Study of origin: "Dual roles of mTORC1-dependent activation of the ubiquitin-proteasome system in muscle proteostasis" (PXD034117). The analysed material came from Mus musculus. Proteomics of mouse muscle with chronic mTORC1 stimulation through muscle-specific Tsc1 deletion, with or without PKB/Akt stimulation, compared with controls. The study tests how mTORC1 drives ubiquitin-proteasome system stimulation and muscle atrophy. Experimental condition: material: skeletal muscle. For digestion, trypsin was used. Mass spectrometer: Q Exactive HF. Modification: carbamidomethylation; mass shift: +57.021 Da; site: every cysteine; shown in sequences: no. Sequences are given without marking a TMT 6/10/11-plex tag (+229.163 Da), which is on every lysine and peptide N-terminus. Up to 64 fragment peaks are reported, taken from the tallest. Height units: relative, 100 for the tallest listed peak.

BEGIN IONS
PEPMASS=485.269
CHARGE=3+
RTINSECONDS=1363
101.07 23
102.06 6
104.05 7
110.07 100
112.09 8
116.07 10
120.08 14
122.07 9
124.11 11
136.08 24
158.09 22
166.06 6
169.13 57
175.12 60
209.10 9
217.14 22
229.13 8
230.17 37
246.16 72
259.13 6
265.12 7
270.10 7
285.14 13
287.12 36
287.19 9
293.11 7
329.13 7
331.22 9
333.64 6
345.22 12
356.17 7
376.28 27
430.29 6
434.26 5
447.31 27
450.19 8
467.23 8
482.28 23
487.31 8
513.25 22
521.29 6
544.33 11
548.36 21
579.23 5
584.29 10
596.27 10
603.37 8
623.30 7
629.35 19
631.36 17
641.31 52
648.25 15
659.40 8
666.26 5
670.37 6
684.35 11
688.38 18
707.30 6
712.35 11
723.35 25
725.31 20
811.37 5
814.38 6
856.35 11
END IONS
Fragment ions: imm H (110.07), y1 (175.12), cleaved tag (230.17), y4 (482.28), y1-NH3 (158.09), y5 (629.35), b6 (688.38), b5 (631.36), imm F (120.08), y3 (345.22), b4 (544.33), b1 (331.22), imm R-NH3 (112.09), b3 (487.31), a5 (603.37), int(FHA) (356.17), b6-H2O (670.37), b2 (430.29)
Sequences that fit:
1. TVGGSGHFHAVR (prob. 98%)
Modified residues: only the fixed ones | Formula: C61[13C]4H101N20[15N]O17 | Monoisotopic mass: 1452.7789 Da | Share of listed intensity explained: 36% | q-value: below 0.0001 | Source protein: Obscurin (Obscn, A2AAJ9) | Protein positions: 3208-3219 | Order not shown by the fragments: A10-V11